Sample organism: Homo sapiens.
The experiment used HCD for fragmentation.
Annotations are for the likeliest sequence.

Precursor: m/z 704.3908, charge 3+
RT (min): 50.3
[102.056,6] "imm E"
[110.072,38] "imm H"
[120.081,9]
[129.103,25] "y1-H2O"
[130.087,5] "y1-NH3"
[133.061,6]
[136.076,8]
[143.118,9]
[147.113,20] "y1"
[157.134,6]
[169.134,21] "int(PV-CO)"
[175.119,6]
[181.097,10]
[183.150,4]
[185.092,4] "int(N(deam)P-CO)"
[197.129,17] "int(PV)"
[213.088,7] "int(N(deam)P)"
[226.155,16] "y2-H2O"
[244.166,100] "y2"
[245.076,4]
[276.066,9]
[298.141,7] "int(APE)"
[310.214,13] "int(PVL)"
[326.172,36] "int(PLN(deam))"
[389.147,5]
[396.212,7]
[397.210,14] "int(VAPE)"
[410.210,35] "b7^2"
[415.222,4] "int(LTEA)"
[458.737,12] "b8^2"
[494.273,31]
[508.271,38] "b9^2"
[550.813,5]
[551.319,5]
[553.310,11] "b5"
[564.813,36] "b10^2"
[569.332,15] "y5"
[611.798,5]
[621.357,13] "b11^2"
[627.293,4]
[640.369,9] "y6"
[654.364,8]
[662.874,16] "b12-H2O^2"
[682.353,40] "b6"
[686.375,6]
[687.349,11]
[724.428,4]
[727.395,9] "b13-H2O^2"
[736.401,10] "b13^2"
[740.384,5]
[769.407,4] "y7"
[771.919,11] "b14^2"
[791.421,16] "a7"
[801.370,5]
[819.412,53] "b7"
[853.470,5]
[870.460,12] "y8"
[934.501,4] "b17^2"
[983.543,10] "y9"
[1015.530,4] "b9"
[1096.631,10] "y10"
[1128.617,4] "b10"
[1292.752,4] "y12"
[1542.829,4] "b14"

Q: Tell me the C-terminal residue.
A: Lysine, written K.

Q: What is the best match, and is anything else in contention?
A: RVAPEEHPVLLTEAPLN(deam)PK (0.99)